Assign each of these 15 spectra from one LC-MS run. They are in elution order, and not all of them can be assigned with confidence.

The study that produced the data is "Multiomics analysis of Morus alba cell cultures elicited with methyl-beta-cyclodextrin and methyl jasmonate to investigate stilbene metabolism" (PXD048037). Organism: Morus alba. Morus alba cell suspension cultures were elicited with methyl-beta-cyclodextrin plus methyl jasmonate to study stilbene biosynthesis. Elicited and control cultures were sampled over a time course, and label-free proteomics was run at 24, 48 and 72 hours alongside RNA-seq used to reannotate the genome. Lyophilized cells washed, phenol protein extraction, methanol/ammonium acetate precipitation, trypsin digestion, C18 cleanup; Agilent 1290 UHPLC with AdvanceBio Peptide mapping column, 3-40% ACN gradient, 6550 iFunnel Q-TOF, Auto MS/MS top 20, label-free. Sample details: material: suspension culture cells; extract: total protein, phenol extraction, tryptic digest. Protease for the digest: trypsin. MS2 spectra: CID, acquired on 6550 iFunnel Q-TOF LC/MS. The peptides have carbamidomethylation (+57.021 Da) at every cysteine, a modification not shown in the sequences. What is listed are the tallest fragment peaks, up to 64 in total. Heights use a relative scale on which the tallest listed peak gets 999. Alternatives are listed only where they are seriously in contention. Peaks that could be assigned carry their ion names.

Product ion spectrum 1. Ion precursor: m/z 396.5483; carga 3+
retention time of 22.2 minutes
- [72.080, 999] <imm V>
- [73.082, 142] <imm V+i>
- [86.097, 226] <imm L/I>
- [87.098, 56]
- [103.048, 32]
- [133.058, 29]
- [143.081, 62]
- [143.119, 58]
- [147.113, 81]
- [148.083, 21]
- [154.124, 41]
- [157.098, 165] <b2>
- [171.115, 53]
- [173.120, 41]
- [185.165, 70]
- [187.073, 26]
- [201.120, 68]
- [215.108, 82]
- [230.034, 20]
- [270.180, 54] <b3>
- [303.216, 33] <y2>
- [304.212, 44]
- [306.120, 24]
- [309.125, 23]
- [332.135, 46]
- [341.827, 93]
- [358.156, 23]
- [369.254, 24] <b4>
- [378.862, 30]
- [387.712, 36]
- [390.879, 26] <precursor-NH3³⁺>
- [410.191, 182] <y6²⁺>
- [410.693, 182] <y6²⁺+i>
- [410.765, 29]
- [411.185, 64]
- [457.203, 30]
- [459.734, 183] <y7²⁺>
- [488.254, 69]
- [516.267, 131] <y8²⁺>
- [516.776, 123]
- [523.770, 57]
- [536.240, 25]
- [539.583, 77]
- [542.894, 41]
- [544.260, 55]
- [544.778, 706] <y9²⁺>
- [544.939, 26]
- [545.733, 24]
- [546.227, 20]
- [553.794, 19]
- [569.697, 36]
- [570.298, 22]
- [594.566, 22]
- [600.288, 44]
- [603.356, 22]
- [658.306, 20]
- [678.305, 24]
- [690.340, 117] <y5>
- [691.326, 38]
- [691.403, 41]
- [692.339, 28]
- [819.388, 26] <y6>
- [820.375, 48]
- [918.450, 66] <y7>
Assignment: VGIVEEEEKR (99%)

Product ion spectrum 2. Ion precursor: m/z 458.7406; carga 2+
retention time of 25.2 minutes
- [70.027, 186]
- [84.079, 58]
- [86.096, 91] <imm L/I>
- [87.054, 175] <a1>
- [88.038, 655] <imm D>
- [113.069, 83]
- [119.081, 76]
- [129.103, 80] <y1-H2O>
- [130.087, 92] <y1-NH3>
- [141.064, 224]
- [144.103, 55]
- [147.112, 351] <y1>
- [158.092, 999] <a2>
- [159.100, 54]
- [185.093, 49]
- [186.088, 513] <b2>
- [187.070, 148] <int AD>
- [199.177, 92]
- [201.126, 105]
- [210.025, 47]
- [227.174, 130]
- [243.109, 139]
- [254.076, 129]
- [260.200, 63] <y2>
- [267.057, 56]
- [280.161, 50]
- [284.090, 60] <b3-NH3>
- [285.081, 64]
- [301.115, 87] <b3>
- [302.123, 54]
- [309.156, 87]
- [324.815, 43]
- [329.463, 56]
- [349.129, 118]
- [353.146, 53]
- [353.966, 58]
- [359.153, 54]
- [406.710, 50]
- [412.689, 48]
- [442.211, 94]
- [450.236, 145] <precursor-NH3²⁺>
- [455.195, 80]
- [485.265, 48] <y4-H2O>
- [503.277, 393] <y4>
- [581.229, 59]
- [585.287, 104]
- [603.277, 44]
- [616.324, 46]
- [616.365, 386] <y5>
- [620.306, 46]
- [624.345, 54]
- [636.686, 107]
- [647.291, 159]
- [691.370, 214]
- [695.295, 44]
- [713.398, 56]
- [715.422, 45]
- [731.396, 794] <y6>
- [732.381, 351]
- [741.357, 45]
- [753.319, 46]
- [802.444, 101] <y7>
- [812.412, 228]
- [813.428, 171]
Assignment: NADLDQIK (99%)

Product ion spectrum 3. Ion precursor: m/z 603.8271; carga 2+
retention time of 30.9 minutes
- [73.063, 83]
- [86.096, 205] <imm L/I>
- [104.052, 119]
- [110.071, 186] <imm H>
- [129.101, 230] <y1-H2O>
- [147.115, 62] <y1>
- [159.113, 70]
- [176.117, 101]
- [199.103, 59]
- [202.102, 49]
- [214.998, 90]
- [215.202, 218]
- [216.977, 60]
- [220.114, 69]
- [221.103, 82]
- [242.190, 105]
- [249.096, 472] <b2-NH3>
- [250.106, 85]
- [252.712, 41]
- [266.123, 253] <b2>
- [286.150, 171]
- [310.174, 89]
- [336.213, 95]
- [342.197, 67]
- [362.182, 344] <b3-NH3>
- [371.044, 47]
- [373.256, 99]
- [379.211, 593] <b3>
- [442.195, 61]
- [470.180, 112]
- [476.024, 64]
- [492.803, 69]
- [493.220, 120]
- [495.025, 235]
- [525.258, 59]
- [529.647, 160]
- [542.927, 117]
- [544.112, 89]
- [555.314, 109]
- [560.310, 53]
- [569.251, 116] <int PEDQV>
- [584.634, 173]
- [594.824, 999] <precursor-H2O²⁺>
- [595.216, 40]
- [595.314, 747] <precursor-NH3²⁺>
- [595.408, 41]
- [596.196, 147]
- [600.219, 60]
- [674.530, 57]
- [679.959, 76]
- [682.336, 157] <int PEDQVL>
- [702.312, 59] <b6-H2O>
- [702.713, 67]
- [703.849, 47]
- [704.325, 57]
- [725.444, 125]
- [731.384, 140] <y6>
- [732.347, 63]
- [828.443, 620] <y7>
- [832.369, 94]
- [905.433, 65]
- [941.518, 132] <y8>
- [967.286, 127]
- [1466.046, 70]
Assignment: QHIPEDQVLK (90%)

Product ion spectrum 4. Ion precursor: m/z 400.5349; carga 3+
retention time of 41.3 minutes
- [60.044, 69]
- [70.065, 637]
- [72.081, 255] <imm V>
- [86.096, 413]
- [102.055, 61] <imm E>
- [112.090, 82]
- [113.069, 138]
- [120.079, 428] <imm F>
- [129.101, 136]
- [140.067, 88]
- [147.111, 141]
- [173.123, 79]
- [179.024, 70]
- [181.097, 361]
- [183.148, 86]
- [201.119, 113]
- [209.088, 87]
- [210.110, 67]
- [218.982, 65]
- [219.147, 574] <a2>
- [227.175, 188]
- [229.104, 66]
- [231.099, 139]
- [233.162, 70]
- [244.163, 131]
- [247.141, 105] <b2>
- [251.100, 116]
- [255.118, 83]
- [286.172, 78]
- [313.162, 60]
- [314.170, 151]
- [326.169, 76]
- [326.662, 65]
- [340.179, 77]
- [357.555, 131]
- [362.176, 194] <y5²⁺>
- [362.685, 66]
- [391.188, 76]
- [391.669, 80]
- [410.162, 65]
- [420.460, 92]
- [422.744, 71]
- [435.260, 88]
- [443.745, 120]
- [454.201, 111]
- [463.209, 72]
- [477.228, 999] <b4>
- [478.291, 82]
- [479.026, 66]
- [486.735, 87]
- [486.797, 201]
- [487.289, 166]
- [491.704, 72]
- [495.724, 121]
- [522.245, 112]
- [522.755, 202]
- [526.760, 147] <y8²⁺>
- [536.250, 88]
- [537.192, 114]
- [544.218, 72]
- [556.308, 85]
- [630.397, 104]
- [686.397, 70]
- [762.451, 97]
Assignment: FVTEFHTYR (55%)

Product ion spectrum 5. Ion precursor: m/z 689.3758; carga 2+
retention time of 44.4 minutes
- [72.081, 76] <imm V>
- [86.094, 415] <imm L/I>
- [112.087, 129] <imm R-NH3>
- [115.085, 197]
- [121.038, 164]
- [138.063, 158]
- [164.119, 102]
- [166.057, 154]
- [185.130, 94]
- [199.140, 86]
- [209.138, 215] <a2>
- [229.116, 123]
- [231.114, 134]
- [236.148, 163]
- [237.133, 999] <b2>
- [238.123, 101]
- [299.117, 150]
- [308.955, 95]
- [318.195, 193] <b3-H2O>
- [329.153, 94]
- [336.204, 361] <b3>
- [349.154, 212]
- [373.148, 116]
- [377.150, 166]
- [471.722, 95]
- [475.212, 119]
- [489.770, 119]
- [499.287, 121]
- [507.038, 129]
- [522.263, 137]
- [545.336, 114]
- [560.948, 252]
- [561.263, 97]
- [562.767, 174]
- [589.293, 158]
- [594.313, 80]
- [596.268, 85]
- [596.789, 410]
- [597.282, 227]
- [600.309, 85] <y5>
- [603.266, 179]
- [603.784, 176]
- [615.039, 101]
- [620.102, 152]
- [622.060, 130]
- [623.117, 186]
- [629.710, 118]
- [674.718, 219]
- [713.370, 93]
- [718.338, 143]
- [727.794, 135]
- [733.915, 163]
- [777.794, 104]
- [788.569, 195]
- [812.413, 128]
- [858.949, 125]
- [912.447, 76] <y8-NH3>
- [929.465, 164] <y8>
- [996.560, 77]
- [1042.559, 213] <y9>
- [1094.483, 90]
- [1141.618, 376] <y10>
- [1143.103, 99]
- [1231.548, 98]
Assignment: HVVITDLPQEAR (90%)

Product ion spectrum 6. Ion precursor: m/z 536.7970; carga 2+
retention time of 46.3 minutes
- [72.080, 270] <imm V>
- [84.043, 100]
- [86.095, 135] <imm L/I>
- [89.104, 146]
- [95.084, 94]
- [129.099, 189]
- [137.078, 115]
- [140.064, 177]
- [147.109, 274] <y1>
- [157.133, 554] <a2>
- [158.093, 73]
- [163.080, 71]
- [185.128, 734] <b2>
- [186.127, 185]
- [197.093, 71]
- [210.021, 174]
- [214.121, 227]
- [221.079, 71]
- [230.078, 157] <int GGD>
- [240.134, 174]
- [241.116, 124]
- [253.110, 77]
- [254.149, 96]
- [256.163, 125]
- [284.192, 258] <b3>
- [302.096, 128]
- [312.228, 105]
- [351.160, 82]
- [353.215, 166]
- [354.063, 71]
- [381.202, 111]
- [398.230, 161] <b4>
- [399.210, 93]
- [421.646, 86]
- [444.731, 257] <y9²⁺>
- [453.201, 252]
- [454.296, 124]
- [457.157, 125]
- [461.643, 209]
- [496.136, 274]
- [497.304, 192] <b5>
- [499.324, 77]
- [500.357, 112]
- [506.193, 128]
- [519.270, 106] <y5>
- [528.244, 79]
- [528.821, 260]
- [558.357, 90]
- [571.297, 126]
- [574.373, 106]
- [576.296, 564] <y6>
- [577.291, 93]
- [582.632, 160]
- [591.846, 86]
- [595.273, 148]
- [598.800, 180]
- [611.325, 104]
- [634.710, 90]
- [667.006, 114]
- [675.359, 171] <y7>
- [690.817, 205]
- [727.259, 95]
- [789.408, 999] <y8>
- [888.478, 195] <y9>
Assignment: ALVNVGGDLSK (90%)

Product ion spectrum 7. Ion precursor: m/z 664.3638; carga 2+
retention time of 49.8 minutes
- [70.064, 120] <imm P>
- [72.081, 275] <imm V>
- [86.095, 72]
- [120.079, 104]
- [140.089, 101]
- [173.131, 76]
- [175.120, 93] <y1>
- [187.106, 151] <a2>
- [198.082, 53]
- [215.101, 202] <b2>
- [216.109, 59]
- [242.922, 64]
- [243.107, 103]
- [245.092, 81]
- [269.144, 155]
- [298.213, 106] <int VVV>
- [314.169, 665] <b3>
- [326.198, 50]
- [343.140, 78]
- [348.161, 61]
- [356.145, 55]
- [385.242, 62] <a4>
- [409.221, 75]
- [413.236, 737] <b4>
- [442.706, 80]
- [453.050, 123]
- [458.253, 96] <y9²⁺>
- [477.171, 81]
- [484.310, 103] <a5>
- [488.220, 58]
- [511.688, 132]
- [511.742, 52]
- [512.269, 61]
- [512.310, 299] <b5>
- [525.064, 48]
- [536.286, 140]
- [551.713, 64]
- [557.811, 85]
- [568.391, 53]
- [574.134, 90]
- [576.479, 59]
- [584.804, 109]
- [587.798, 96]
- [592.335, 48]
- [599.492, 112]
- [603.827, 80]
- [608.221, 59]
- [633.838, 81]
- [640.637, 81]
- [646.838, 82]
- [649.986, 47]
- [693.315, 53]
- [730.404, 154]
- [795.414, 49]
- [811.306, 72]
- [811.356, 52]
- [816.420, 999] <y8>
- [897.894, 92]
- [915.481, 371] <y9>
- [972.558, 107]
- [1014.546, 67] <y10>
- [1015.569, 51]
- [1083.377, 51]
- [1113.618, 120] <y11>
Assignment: DVVVVPETGVSAR (90%)

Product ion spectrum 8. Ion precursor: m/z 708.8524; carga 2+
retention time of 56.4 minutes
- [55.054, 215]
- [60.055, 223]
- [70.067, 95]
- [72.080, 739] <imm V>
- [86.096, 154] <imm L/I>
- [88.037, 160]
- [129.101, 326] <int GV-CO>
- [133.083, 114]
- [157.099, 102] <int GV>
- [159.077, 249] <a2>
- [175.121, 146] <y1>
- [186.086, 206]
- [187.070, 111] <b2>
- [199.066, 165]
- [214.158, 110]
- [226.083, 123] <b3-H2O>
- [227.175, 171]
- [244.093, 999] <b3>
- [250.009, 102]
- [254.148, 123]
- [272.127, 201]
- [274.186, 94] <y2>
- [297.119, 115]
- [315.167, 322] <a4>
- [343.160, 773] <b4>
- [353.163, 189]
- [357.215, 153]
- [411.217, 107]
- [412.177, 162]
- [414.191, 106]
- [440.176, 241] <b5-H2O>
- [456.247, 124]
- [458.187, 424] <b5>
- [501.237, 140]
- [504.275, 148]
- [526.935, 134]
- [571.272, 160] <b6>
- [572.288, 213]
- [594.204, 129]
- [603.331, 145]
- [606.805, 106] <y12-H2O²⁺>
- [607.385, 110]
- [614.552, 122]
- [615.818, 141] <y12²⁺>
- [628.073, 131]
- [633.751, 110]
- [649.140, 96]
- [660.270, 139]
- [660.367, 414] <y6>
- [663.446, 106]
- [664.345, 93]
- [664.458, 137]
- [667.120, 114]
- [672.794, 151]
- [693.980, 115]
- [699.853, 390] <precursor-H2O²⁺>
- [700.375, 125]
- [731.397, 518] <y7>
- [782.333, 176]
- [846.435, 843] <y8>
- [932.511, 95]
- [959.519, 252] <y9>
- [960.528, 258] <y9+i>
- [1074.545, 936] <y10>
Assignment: DAGVDIDAGSELVR (99%)

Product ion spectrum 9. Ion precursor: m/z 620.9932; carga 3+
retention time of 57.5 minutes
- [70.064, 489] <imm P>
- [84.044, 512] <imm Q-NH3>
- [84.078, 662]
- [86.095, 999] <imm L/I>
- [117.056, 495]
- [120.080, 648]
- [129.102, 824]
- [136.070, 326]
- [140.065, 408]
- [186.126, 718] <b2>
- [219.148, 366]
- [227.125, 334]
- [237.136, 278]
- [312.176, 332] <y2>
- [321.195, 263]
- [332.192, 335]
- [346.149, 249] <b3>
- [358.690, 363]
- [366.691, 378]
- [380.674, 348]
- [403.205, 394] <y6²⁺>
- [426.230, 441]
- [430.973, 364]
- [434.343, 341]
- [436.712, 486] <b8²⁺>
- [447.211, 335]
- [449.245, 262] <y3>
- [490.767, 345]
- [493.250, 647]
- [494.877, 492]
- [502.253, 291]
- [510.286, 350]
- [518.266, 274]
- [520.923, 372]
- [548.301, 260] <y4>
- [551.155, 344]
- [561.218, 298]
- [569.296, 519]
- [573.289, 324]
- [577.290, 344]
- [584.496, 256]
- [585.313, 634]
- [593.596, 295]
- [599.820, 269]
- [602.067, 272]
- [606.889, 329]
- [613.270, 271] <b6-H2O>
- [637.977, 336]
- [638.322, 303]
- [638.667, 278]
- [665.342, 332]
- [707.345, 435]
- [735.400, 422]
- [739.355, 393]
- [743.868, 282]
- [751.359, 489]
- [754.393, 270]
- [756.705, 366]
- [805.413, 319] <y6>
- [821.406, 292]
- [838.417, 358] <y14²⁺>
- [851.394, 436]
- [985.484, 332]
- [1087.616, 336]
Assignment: KGCTPSQLALAWVHHR (90%)

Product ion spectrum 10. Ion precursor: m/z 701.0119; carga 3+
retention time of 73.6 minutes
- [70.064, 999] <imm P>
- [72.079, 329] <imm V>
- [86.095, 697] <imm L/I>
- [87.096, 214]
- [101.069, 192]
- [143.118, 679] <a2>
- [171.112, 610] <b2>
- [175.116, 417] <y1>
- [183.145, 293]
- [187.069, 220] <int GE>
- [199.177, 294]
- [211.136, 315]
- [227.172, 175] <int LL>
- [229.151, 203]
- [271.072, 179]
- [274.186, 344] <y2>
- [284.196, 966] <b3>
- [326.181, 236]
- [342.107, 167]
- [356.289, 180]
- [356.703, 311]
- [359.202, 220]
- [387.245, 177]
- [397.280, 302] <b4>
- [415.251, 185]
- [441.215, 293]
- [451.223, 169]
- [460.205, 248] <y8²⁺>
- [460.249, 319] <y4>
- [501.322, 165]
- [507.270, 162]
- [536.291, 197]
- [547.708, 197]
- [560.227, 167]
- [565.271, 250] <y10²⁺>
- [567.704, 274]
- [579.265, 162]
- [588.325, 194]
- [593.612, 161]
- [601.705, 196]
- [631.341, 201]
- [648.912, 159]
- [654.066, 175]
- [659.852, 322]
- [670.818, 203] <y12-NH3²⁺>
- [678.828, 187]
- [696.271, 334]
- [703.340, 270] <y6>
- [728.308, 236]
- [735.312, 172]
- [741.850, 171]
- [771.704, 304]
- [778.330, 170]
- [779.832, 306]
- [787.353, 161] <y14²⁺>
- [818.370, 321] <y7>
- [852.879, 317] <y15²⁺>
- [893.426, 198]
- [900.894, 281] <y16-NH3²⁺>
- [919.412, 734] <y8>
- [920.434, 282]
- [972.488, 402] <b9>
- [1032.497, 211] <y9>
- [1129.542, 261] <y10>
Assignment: AVLLMSENNPLTDDQGEVR (99%)

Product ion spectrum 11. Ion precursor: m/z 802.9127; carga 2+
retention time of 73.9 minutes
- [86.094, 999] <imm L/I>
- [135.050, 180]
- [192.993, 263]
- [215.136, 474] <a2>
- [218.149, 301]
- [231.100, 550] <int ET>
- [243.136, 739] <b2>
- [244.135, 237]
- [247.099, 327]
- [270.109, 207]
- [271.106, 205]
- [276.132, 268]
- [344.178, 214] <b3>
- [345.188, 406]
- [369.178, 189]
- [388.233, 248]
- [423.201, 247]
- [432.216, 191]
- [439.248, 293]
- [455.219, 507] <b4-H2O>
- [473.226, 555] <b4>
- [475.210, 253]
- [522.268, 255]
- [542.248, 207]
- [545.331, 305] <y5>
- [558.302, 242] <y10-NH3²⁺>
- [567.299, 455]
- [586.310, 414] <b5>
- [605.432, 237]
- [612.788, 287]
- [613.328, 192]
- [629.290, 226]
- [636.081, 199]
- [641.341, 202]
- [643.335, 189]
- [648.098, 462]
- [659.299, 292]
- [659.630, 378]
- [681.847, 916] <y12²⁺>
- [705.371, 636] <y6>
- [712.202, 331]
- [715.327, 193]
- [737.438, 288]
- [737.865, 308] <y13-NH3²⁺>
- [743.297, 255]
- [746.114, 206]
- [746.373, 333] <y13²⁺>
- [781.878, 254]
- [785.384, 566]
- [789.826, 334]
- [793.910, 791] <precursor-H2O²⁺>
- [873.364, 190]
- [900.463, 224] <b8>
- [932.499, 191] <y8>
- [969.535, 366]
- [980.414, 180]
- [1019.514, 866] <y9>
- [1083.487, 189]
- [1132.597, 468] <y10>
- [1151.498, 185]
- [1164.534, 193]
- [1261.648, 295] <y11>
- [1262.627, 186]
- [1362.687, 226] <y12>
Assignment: IETELSNICDGILK (99%)

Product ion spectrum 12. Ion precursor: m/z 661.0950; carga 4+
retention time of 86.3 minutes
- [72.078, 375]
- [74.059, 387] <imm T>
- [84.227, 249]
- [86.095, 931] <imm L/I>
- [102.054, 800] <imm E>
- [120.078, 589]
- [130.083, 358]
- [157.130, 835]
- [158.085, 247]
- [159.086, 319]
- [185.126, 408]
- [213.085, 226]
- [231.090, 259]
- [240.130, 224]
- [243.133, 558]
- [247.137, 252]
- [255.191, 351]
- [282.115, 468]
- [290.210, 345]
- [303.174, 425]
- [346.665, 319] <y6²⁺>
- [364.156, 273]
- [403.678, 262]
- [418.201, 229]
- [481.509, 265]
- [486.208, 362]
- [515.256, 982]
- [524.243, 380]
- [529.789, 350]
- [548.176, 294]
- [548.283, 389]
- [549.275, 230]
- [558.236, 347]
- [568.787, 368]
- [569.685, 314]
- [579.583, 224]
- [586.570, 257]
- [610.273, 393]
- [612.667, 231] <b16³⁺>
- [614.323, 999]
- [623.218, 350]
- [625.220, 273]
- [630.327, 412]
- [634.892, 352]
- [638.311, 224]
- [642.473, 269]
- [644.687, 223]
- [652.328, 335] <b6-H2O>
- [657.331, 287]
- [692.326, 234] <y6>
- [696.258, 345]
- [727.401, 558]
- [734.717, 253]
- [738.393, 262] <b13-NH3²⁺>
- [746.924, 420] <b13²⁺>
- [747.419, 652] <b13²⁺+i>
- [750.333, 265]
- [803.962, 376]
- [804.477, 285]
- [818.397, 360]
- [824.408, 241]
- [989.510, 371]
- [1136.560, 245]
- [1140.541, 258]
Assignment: IKEDPSLKPILEEIETGGPAAM(+15.99)MR (35%); or IKEDPSLKPILEEIETGGPAAMM(+15.99)R (25%)
The doubt is over which residue is modified.

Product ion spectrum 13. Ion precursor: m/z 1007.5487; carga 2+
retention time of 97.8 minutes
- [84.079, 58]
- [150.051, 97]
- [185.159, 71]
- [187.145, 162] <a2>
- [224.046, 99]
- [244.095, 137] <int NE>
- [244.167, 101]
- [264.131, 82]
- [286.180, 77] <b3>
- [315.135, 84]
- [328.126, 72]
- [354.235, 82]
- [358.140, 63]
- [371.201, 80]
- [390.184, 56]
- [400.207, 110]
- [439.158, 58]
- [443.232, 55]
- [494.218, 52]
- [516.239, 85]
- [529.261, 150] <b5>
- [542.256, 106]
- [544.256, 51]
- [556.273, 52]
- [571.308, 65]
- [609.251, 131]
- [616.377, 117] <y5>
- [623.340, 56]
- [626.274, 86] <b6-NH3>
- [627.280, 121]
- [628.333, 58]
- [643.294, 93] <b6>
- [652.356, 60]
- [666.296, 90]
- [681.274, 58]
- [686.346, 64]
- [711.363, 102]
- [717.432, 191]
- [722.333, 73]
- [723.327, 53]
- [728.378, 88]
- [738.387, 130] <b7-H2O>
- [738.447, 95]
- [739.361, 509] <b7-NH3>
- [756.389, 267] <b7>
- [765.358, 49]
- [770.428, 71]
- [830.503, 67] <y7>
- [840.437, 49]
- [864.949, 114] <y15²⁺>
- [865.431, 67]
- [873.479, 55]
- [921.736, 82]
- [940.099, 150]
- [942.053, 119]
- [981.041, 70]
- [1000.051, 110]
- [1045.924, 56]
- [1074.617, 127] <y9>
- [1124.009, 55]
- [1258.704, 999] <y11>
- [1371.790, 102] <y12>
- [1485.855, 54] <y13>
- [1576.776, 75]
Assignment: TLANENLPSPFLTLDQLK (90%)

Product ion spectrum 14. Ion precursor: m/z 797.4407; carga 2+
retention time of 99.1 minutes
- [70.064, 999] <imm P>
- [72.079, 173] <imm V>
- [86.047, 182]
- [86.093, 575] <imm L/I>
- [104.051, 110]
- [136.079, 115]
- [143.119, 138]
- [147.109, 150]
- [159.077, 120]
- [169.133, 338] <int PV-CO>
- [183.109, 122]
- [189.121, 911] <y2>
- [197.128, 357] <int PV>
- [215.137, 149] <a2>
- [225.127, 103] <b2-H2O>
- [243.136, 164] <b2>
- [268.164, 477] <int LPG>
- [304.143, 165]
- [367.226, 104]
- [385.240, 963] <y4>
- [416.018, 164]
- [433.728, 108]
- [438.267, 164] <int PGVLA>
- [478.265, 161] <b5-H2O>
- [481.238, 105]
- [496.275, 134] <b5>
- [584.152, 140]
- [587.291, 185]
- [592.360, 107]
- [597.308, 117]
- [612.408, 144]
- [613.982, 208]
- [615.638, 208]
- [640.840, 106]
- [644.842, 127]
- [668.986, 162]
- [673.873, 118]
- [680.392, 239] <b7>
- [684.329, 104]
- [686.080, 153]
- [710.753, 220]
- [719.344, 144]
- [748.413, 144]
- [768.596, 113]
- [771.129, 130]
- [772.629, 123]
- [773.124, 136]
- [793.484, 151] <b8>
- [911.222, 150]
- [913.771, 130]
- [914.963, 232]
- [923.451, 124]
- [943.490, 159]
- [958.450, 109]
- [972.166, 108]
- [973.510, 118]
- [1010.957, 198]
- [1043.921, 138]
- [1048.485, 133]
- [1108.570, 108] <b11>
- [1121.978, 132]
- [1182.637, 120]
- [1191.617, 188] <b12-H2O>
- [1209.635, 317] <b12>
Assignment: ELPGVLALDEATPVAV (90%)

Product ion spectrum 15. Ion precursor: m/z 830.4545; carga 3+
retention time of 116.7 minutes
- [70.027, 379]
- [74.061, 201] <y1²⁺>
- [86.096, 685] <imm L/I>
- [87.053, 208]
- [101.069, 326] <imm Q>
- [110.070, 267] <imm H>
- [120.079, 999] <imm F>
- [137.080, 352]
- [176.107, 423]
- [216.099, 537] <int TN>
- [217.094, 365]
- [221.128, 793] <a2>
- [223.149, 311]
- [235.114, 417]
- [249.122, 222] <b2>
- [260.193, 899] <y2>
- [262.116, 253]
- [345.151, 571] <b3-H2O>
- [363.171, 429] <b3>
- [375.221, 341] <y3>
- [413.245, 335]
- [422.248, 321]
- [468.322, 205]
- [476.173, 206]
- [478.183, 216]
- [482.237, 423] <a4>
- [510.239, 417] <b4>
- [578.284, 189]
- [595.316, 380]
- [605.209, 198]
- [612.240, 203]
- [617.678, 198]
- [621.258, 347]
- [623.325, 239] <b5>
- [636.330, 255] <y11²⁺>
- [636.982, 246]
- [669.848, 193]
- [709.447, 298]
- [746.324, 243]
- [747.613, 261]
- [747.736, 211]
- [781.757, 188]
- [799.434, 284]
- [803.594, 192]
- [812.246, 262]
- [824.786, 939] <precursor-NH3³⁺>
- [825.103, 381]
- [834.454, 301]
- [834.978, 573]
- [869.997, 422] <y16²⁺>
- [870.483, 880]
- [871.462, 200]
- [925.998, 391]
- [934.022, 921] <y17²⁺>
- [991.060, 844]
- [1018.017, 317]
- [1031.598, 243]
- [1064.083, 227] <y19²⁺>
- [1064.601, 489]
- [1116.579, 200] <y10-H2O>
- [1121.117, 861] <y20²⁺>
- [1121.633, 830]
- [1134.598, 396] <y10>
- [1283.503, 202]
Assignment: FTNFIQAAVLLHPSFVTLDDIK (90%)